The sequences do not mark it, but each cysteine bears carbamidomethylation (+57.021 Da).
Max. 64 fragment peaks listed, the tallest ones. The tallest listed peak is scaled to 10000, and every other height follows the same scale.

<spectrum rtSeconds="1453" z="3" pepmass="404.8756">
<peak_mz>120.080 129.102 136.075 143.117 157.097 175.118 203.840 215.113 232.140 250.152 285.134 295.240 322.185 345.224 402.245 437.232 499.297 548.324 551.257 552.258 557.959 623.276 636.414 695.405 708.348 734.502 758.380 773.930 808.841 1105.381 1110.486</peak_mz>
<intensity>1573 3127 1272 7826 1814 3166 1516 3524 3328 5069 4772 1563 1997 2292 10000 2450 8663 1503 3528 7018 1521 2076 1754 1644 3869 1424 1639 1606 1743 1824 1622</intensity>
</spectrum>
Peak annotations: 175.118 (y1 +R) | 232.140 (y2 +G) | 345.224 (y3 +I) | 402.245 (y4 +G) | 499.297 (y5 +P) | 250.152 (y5^2) | 758.380 (y8 +SGD) | 215.113 (y2-17) | 437.232 (b4-18) | 143.117 (a2) | 285.134 (internal FH) | 120.080 (Imm-F)
Possible identities: {"GIFHSGDPGIGR": "99%"}
Elemental formula: C53H81N17O16 | Precursor error: +0.2 ppm | Share of listed intensity explained: 56% | Protein: Glycosyl transferase family 39 (MSMEI_4859, I7FR97) | Location: 308-319 | Order not shown by the fragments: G1-H4, S5-D7

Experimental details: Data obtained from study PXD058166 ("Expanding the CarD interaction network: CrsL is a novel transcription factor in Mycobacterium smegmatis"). The origin of the sample is Mycolicibacterium smegmatis. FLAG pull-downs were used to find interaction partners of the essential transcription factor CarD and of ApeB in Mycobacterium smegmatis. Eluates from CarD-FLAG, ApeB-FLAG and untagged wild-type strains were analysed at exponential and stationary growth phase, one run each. The sample was digested using trypsin. Instrument used: Orbitrap Fusion Lumos. Fragmentation used: HCD.